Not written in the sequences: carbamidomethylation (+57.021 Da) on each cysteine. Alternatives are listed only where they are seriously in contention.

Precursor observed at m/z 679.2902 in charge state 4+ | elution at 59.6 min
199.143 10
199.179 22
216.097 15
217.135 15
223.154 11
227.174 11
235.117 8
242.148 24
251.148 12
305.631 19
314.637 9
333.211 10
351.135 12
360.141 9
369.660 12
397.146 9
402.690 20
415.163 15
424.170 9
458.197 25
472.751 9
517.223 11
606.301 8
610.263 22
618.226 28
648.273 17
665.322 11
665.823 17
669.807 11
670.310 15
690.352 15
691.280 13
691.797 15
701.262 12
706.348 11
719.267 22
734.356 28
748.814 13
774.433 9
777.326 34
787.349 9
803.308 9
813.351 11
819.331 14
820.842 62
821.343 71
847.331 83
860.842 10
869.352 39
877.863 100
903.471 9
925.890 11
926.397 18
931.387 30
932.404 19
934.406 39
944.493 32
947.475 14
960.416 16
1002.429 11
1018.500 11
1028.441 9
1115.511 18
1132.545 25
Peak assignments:
- y5+, 648.273
- y6++, 402.690
- y8++, 517.223
- y9++, 610.263
- y10++, 691.797
- y11++, 748.814
- y12++, 777.326
- y13++, 820.842
- y14++, 877.863
- y15++, 934.406
- b4+, 458.197
- b5+, 618.226
- b6+, 719.267
- b6++, 360.141
- b7+, 847.331
- b7++, 424.170
- b8+, 960.416
- y6-NH3+, 787.349
- y14-NH3++, 869.352
- y15-NH3++, 925.890
- b6-H2O+, 701.262
- b6-H2O++, 351.135
- b7-H2O++, 415.163
- a6+, 691.280
- a7+, 819.331
- int. QI, 242.148
- y13++ M+1, 821.343
- y15-NH3++ M+1, 926.397
Call: GREDCTQINSGNYWNDRPCTDR
Confidence: 0.99
Modified residues: only the fixed ones; Molecular formula: C108H164N38O41S2; Monoisotopic mass: 2713.1358 Da; Error: -1.5 ppm; Explained intensity: 60%; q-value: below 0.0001; Protein's organism: Sparus aurata; Observed mass: 2713.132 Da

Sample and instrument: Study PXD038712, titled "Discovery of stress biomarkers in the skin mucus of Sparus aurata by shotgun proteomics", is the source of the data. Species: Sparus aurata. Protease used: trypsin. Spectra were acquired on Q Exactive.